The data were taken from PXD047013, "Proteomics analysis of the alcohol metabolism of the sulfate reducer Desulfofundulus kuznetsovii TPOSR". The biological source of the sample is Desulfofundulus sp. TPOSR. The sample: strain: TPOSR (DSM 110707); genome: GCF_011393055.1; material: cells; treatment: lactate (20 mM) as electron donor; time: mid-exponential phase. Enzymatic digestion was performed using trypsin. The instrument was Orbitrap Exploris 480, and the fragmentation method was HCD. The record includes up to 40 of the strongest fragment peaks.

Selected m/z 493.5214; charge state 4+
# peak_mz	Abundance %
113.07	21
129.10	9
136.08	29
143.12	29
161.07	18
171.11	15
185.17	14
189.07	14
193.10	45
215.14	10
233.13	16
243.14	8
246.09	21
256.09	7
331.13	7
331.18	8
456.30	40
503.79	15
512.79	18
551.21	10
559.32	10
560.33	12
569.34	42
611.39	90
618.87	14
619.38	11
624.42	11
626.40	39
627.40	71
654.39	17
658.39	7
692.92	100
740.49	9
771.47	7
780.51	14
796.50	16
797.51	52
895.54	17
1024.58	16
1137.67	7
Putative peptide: GYDSAGIAVLEDGVIKVHK
Confidence: very high, 99%
Alternatives: -
Calculated monoisotopic mass: 1970.0473 Da
Precursor mass error: +4.7 ppm
Share of listed intensity explained: 32%
Backbone bonds with an ion: 9 of 18
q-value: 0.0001
Protein: Glutamine--fructose-6-phosphate aminotransferase [isomerizing] (glmS, A0A1M6E4Q7)
Protein positions: 28-46
Observed mass: 1970.056 Da
Annotated peaks: 193.10 = a2; 569.34 = y10^2; 136.08 = imm Y; 512.79 = y9^2; 895.54 = y8; 654.39 = y12^2; 1024.58 = y9; 171.11 = y4^3; 503.79 = y9-H2O^2; 780.51 = y7; 618.87 = y11^2; 560.33 = y10-H2O^2; 624.42 = y5; 551.21 = b6; 129.10 = y1-H2O; 331.13 = int(DSAG); 1137.67 = y10